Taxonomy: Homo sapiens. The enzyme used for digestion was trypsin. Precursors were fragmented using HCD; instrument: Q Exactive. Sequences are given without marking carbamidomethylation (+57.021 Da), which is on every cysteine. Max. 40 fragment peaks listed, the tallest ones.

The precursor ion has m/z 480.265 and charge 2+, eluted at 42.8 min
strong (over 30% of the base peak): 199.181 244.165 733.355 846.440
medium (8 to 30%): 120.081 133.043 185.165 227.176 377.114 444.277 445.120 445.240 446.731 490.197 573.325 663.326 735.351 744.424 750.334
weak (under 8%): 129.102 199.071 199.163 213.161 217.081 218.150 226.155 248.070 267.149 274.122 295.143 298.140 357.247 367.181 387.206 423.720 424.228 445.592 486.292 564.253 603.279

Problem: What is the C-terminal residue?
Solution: Lysine, written K.

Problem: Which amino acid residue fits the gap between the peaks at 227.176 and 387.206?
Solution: That is a gap of 160.030, so it matches cysteine (C) with carbamidomethylation (residue mass 160.031).

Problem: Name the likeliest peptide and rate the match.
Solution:
  ILCSEIPK, 0.99

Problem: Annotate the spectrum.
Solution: y_1-H2O 129.102 | C(cam) immonium 133.043 | internal-SE-H2O 199.071 | a_2 199.181 | internal-SE 217.081 | y_2-H2O 226.155 | b_2 227.176 | y_2 244.165 | internal-CS 248.070 | internal-LC 274.122 | y_3 357.247 | y_6++ 367.181 | internal-CSE 377.114 | b_3 387.206 | y_7++ 423.720 | y_4 486.292 | internal-LCSE 490.197 | y_5 573.325 | b_5 603.279 | y_6 733.355 | y_7 846.440

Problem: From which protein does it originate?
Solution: Napsin-A (NAPSA, O96009), residues 315 to 322.

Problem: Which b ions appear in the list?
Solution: b2, b3 and b5.

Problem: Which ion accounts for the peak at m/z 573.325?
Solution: At m/z 573.325 the ion is y_5, which denotes the last 5 residues (SEIPK), charge 1+.